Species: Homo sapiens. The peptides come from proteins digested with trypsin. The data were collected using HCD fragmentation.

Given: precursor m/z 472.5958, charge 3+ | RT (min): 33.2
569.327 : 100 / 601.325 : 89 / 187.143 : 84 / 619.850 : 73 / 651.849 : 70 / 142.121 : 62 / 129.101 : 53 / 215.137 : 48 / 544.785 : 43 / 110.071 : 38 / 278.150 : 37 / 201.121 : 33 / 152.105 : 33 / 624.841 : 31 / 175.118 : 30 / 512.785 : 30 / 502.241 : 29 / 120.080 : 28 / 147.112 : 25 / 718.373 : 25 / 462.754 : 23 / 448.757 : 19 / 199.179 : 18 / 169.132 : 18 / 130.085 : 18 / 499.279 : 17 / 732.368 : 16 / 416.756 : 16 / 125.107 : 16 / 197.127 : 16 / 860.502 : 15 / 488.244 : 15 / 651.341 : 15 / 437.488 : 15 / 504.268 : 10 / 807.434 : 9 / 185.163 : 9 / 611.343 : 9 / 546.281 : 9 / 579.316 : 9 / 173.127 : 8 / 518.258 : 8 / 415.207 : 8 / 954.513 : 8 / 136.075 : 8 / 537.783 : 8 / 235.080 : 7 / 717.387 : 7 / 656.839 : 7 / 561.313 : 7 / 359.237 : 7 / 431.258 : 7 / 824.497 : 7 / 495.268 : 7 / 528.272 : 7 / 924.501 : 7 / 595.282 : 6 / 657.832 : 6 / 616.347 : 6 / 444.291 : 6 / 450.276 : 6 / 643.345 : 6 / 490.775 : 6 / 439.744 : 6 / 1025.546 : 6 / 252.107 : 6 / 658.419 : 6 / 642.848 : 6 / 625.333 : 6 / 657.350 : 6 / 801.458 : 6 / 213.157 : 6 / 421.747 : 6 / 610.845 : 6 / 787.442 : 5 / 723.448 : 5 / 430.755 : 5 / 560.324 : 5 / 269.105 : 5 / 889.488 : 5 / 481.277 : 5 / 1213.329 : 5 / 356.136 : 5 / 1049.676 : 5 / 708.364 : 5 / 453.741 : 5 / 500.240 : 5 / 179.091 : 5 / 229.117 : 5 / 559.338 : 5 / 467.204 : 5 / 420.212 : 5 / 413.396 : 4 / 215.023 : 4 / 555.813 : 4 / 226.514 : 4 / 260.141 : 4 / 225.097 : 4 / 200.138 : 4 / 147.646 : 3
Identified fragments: 147.112 y1; 278.150 y2; 415.207 y3; 502.241 y4; 488.244 y8++; 544.785 y9++; 601.325 y10++; 651.849 y11++; 215.137 b2; 129.101 y1-H2O; 130.085 y1-NH3; 260.141 y2-H2O; 512.785 y9-CH4SO++; 569.327 y10-CH4SO++; 619.850 y11-CH4SO++; 642.848 y11-H2O++; 197.127 b2-H2O; 187.143 a2; 356.136 int(SHM); 110.071 imm H; 643.345 y11-H2O++ isotope
Plausible peptides:
  LTILRM(+15.99)AVSHMK, 99%
Chemical formula: C61H110N18O16S2; Calculated mass: 1414.7789 Da; Error: -9.4 ppm; Backbone bonds with an ion: 8 of 11